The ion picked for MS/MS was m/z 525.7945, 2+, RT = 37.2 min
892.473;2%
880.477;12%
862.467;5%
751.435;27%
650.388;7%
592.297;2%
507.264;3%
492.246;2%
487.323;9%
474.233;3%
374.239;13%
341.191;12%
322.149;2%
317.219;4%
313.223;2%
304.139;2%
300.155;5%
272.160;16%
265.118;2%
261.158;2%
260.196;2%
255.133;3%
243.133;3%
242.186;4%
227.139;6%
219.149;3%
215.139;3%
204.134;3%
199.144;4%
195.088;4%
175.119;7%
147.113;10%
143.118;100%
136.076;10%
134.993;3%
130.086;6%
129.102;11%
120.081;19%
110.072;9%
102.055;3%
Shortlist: {"(cam)-LETYLGGIK": 0.85}
Modified residues: carbamidomethylation on the N-terminus
Elemental formula: C48H79N11O15
Calculated mass: 1049.5757 Da
Backbone bonds with an ion: 8 of 8
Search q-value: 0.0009
Protein's organism: Arabidopsis thaliana
Annotated peaks: immonium E at 102.055, y1-H2O at 129.102, y1-NH3 at 130.086, immonium Y at 136.076, a1 at 143.118, y1 at 147.113, y2-H2O at 242.186, y2 at 260.196, int TY at 265.118, a2 at 272.160, b2 at 300.155, y3 at 317.219, y4 at 374.239, y5 at 487.323, y6 at 650.388, y7 at 751.435, y8-H2O at 862.467, y8 at 880.477

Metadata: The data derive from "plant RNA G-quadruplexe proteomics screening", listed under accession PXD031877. Sample source (organism): Arabidopsis thaliana. Experimental condition: material: 7-day-old seedling lysate. Proteolytic enzyme: trypsin. Instrument used: Q Exactive HF-X.